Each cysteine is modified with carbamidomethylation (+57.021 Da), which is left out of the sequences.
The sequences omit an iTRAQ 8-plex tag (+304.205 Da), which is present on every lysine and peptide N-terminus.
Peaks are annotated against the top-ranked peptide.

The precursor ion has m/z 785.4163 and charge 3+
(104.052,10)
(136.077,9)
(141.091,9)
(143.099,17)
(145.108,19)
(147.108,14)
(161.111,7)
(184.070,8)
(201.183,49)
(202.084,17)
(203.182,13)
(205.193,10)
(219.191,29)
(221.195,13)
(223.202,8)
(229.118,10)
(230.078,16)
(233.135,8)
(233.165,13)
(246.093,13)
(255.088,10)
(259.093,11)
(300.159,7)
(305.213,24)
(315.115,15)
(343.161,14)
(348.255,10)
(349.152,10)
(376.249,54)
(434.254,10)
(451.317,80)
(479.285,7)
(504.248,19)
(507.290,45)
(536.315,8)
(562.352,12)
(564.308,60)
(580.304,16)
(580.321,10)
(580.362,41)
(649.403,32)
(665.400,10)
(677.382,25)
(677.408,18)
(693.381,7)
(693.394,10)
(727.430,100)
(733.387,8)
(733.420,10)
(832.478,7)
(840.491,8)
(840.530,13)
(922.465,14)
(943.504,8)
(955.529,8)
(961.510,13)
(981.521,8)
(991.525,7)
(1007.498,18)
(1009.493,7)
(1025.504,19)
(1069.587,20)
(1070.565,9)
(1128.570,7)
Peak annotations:
* 104.052 = imm M
* 184.070 = internal NS-18
* 202.084 = internal NS
* 229.118 = internal DI
* 230.078 = internal ND
* 305.213 = tag ion
* 343.161 = internal IND
* 348.255 = a(1)
* 349.152 = internal NSF
* 376.249 = b(1)
* 451.317 = y(1)
* 507.290 = b(2)
* 536.315 = a(3)
* 562.352 = y(2)-18
* 564.308 = b(3)
* 580.362 = y(2)
* 649.403 = a(4)
* 677.408 = b(4)
* 727.430 = y(3)
* 955.529 = y(5)
* 961.510 = b(7)-64
* 1007.498 = b(7)-18
* 1025.504 = b(7)
* 1069.587 = y(6)
Putative IDs:
* AMGIM[+15.9949]NSFINDIFEK (confidence 99%)
PTMs: oxidation on M5; Chemical formula: C91[13C]14H168N24[15N]2O30S2; Error: -0.0 ppm; Bonds covered: 10 of 14; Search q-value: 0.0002; Residues the ladder does not order: M5-S7, F8-I9, D11-I12

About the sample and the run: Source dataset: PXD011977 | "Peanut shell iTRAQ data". The sample was taken from Arachis hypogaea. Recorded for this sample: run type: fraction series; material: shell; extract: high-pH reversed-phase peptide fraction; itraq channels: mixed treatment conditions. The enzyme used for digestion was trypsin. Recorded on TripleTOF 5600.